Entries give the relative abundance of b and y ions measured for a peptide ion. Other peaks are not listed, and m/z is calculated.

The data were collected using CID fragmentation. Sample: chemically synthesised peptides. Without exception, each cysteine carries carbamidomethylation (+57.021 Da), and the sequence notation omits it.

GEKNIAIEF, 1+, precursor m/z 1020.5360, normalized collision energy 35
315.166 1 b3
408.213 1 y3
429.209 6 b4
479.250 2 y4
542.293 27 b5
592.334 2 y5
613.330 26 b6
706.377 4 y6
726.414 100 b7
834.472 13 y7
855.457 72 b8

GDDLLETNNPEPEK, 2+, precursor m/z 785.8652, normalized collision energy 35
276.155 1 y2
288.083 7 b3
373.208 56 y3
401.167 11 b4
464.722 1 y8²⁺
502.251 4 y4
514.251 27 b5
529.243 2 y9²⁺
585.786 4 y10²⁺
599.304 68 y5
642.328 8 y11²⁺
643.293 33 b6
699.841 4 y12²⁺
713.346 32 y6
744.341 18 b7
757.354 32 y13²⁺
827.389 26 y7
858.384 9 b8
928.437 72 y8
972.427 31 b9
1057.480 100 y9
1069.480 3 b10
1170.564 35 y10
1198.522 49 b11
1283.648 1 y11
1295.575 1 b12
1424.618 15 b13

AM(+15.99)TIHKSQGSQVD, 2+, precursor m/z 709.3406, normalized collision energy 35
219.080 8 b2
233.113 4 y2
320.127 12 b3
361.172 4 y3
424.709 4 y8²⁺
433.212 8 b4
448.204 4 y4
493.239 23 y9²⁺
505.225 6 y5
549.781 6 y10²⁺
570.270 33 b5
593.288 33 b11²⁺
600.304 4 y11²⁺
642.822 100 b12²⁺
673.822 2 y12²⁺
698.365 15 b6
720.316 2 y7
785.397 12 b7
848.411 29 y8
913.456 21 b8
970.477 10 b9
985.470 60 y9
1057.510 12 b10
1098.554 8 y10
1199.601 13 y11

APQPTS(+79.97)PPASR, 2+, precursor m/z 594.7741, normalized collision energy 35
175.119 4 y1
262.151 5 y2
297.156 11 b3
333.188 3 y3
347.650 1 y6²⁺
394.208 3 b4
398.173 2 y7²⁺
430.241 8 y4
446.700 16 y8²⁺
495.256 17 b5
510.729 15 y9²⁺
527.294 100 y5
559.255 39 y10²⁺
662.255 8 b6
694.292 4 y6
795.340 10 y7
856.360 1 b8
892.392 81 y8
927.397 4 b9
1014.429 3 b10

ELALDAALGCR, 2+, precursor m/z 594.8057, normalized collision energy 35
175.119 1 y1
243.134 5 b2
314.171 9 b3
335.150 16 y2
381.682 10 y7²⁺
392.171 100 y3
427.255 7 b4
438.224 5 y8²⁺
473.742 9 y9²⁺
505.255 48 y4
542.282 9 b5
576.292 38 y5
613.319 5 b6
647.329 31 y6
684.356 19 b7
762.356 53 y7
797.440 38 b8
854.462 8 b9
875.440 18 y8
946.477 20 y9
1014.492 3 b10

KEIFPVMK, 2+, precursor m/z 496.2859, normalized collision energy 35
147.113 5 y1
258.145 5 b2
278.153 10 y2
367.717 5 y6²⁺
371.229 8 b3
423.233 5 b7²⁺
432.238 2 y7²⁺
474.274 73 y4
518.297 8 b4
621.343 22 y5
714.419 15 b6
734.427 67 y6
845.459 27 b7
863.470 100 y7

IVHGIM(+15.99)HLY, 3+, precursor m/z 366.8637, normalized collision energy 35
182.081 28 y1
213.160 2 b2
295.165 14 y2
334.183 2 b6²⁺
346.675 3 y5²⁺
350.219 7 b3
375.186 1 y6²⁺
402.713 51 b7²⁺
407.240 3 b4
432.224 2 y3
443.716 17 y7²⁺
459.255 34 b8²⁺
493.250 100 y8²⁺
520.324 2 b5
579.260 11 y4
667.360 2 b6
749.365 6 y6
804.419 3 b7

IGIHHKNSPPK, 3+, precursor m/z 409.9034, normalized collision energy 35
171.113 7 b2
244.166 7 y2
271.650 4 y5²⁺
279.661 7 b5²⁺
335.698 7 y6²⁺
341.218 9 y3
343.708 24 b6²⁺
400.730 96 b7²⁺
404.227 84 y7²⁺
421.256 7 b4
428.250 23 y4
472.757 18 y8²⁺
492.772 3 b9²⁺
529.299 24 y9²⁺
541.299 30 b10²⁺
542.293 10 y5
557.809 100 y10²⁺
558.315 57 b5
670.388 4 y6
807.447 3 y7

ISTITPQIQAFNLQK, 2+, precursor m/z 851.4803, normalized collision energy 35
275.171 1 y2
388.255 3 y3
415.255 2 b4
481.277 1 y8²⁺
502.298 7 y4
516.303 5 b5
593.833 14 y10²⁺
644.356 11 y11²⁺
649.367 7 y5
700.898 3 y12²⁺
720.404 10 y6
741.414 2 b7
751.422 9 y13²⁺
794.938 5 y14²⁺
961.547 4 y8
982.557 4 b9
1053.594 3 b10
1089.605 2 y9
1186.658 100 y10
1200.662 4 b11
1287.706 31 y11
1314.705 2 b12
1400.790 2 y12
1427.789 4 b13
1555.848 4 b14

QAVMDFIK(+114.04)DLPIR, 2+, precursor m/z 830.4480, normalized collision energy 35
288.203 3 y2
299.171 9 b3
385.256 100 y3
428.256 1 y6²⁺
430.212 2 b4
484.798 2 y7²⁺
498.340 78 y4
524.268 1 b8²⁺
545.239 5 b5
558.332 11 y8²⁺
581.782 1 b9²⁺
613.367 55 y5
615.846 10 y9²⁺
681.366 18 y10²⁺
686.850 5 b11²⁺
692.307 5 b6
730.900 34 y11²⁺
743.392 5 b12²⁺
766.419 10 y12²⁺
805.391 13 b7
855.505 64 y6
968.589 28 y7
1047.529 9 b8
1115.657 33 y8
1162.556 13 b9
1230.684 25 y9
1275.640 26 b10
1361.725 19 y10
1372.693 2 b11
1460.793 4 y11
1485.777 4 b12
1531.830 2 y12

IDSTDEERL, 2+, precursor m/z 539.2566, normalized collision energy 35
229.118 29 b2
288.203 7 y2
316.150 7 b3
417.246 17 y3
425.201 9 y7²⁺
473.709 25 b8²⁺
482.715 3 y8²⁺
532.225 3 b5
546.288 15 y4
661.315 37 y5
762.363 18 y6
790.310 2 b7
849.395 100 y7
946.411 7 b8
964.422 20 y8

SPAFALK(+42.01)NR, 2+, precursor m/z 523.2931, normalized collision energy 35
175.119 3 y1
185.092 9 b2
256.129 26 b3
289.162 24 y2
322.198 3 y5²⁺
395.732 3 y6²⁺
403.198 32 b4
431.251 16 y7²⁺
459.267 51 y3
474.235 34 b5
479.777 13 y8²⁺
572.352 63 y4
587.319 23 b6
643.389 100 y5
757.424 17 b7
790.457 53 y6
861.494 26 y7
871.467 3 b8